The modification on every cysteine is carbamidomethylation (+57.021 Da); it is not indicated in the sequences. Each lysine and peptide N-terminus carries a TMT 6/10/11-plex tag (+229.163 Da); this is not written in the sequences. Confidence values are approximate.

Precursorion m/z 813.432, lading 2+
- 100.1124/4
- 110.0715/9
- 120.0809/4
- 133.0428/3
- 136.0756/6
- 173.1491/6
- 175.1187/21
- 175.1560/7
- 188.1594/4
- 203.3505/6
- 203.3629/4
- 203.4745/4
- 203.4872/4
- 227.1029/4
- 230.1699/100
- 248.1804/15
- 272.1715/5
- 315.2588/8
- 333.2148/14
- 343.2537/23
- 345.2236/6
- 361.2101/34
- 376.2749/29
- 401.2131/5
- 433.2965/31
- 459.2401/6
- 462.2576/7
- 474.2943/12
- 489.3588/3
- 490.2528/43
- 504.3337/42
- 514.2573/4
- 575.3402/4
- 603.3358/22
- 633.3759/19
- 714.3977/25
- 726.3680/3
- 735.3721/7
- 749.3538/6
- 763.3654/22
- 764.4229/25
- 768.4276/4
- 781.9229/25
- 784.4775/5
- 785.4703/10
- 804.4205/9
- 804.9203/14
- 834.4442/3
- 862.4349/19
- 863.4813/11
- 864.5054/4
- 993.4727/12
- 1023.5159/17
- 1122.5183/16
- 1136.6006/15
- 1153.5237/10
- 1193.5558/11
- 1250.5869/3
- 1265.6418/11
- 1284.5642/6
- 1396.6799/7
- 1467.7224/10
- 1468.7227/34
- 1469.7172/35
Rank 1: MELCVMEAGK
Reliability: 0.99
Calculated mass: 1624.8393 Da
Cleavages seen: 9 of 9
Measured neutral mass: 1624.849 Da
Assignments:
133.04  Imm-C(cam)
230.17  cleaved tag
333.21  a1
361.21  b1
376.27  y1
433.30  y2
462.26  a2
490.25  b2
504.33  y3
575.34  a3
603.34  b3
633.38  y4
735.37  a4
763.37  b4
764.42  y5
804.42  precursor-H2O^2
804.92  precursor-NH3^2
834.44  a5
862.43  b5
863.48  y6
993.47  b6
1023.52  y7
1122.52  b7
1136.60  y8
1193.56  b8
1250.59  b9
1265.64  y9

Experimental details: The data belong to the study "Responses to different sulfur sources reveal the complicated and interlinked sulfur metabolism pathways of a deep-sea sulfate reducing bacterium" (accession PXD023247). Sample origin: Oceanidesulfovibrio marinus. Recorded for this sample: run type: fraction series; strain: CS1; material: cells. The enzyme used for digestion was trypsin. Fragmentation by HCD; spectra measured on Q Exactive Plus.